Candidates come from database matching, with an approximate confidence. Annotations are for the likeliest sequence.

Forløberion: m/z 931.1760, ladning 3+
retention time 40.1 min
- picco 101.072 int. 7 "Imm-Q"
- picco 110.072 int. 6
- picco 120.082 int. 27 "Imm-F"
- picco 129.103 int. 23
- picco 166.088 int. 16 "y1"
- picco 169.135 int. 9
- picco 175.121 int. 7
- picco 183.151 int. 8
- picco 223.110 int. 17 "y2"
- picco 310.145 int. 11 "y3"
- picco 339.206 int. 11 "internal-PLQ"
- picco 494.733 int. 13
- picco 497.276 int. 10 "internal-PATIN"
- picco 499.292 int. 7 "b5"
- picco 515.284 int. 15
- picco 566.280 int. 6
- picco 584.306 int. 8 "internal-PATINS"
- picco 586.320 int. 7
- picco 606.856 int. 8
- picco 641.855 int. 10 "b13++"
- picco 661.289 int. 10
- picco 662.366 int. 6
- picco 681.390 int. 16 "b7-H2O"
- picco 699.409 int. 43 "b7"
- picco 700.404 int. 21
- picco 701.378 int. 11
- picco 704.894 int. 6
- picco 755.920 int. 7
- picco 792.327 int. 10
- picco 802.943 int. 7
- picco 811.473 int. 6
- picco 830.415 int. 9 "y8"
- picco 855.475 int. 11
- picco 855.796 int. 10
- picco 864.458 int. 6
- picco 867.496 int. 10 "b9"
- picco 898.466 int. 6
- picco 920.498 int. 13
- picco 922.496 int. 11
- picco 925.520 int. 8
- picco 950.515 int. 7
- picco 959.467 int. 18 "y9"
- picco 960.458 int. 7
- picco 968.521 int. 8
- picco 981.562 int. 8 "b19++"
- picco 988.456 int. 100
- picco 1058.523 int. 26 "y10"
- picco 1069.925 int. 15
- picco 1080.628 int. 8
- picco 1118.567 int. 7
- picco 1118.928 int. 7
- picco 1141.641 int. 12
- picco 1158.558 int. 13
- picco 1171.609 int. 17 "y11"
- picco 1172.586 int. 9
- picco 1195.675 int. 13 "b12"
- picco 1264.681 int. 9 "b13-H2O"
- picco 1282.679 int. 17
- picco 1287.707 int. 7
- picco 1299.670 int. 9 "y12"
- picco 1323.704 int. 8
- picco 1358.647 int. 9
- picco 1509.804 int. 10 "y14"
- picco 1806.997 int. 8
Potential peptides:
  LAKGETVPATINSPLQLVEKGTSFSGF	90%
Mods: none | Chemical formula: C126H203N31O40 | Precursor mass error: +9.2 ppm | Matched intensity: 39% | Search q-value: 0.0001 | Protein match: D-ribose-binding protein (DEACI_0201, A0A8S0X6Z2) | Residues: 291-317

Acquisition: Organism: Acididesulfobacillus acetoxydans. Sample details: strain: DSM 29876; material: cells; medium: anoxic basal medium with glycerol and yeast extract; time: mid-exponential phase; treatment: sulfate as electron acceptor (20 mM sulfate). The protein sample was treated with trypsin for digestion. Instrument: Orbitrap Exploris 480 (fragmentation by HCD).